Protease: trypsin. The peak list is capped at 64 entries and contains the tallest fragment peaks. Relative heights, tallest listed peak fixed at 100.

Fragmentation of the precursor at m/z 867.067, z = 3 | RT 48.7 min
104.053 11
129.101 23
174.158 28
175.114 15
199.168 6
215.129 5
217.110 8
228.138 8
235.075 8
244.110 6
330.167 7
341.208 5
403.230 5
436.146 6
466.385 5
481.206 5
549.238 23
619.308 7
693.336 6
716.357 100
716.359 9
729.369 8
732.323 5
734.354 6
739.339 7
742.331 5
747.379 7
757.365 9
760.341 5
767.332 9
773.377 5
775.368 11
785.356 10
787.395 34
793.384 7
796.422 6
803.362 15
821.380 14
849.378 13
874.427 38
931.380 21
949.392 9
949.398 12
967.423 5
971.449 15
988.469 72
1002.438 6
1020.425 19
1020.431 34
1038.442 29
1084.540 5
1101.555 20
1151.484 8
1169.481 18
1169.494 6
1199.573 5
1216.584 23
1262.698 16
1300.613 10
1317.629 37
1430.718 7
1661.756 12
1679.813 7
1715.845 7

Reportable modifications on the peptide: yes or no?
Yes, record oxidation on M1.

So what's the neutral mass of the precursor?
Applying (m/z − 1.00728) × 3 yields 2598.179 Da.

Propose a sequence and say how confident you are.
M(ox)SSNISETTAMITDINSAPSEIDR
Estimated confidence: 0.99

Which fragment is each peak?
imm. M: 104.053
b2: 235.075
internal ISE: 330.167
y3: 403.230
b4: 436.146
b5: 549.238
y5: 619.308
y6: 716.357
y7: 787.395
y8: 874.427
b9-H2O: 949.392
y9-NH3: 971.449
y9: 988.469
b10-H2O: 1020.431
b10: 1038.442
y10: 1101.555
b11: 1169.481
y11: 1216.584
y12-NH3: 1300.613
y12: 1317.629
y13: 1430.718

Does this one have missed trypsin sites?
No site was missed.

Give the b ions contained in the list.
b2, b4, b5, b10 and b11.

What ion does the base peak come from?
Assignment for m/z 716.357: y6, i.e. the last 6 residues (PSEIDR), charge 1+.

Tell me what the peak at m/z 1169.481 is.
The peak at m/z 1169.481 comes from b11, that is, the first 11 residues (MSSNISETTAM), charge 1+.